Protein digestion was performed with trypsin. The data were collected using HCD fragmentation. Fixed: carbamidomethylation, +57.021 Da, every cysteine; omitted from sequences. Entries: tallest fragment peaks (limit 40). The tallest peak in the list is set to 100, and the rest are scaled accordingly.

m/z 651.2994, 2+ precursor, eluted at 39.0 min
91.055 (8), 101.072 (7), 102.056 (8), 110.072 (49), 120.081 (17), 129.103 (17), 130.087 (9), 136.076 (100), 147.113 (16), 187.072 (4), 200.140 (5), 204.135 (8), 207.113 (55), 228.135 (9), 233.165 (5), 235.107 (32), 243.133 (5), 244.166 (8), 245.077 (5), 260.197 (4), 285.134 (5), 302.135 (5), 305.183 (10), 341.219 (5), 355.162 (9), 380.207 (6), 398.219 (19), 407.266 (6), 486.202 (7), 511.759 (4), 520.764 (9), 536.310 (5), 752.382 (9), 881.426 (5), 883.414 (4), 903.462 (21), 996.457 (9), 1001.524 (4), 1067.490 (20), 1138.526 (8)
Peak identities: 147.11 is y1, 260.20 is y2, 407.27 is y3, 536.31 is y4, 752.38 is y6, 881.43 is y7, 996.46 is y8, 1067.49 is y9, 1138.53 is y10, 235.11 is b2, 129.10 is y1-H2O, 130.09 is y1-NH3, 207.11 is a2, 187.07 is internal AD, 245.08 is internal DE, 102.06 is imm E, 120.08 is imm F, 136.08 is imm Y
Potential peptides:
1. YAADETDEFLK	99%
Molecular formula: C58H84N12O22
Precursor error: +1.5 ppm
Share of listed intensity explained: 61%
Bond coverage: 9 of 10
Stretches of unproven order: T6-D7